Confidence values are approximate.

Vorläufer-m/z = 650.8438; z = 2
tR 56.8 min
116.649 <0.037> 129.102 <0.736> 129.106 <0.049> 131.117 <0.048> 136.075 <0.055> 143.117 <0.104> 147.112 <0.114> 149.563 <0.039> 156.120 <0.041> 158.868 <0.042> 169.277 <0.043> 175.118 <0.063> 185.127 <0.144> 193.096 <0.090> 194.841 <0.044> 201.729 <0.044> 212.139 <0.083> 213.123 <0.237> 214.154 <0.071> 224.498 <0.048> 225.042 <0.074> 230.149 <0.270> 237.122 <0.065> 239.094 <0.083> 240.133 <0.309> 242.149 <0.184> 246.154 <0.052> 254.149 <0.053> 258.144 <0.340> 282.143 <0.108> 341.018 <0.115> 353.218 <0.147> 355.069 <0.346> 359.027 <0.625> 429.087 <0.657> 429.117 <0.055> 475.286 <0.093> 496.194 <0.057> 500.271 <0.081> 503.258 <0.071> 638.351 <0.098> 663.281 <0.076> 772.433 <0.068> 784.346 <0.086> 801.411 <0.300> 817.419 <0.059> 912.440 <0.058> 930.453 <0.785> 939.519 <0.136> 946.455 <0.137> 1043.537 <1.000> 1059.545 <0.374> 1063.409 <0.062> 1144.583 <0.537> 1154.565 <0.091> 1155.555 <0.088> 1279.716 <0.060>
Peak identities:
y8	1043.537
y7	930.453
a1	129.102
y9	1144.583
b2	258.144
b2-H2O	240.133
y6	801.411
a2	230.149
int QL	242.149
b3-H2O	353.218
y1	147.112
y5	638.351
y4	475.286
b9	1154.565
b4	500.271
int QL-CO	214.154
y7-H2O	912.440
imm(Y)	136.075
Potential peptides:
#1 [Carbamidomethyl]-VTIEYYSQLK (0.80)
#2 anything else (0.20)

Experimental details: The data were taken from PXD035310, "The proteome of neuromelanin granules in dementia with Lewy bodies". Sample source (organism): Homo sapiens. Protease: trypsin. MS/MS on Orbitrap Fusion Lumos, fragmentation by HCD.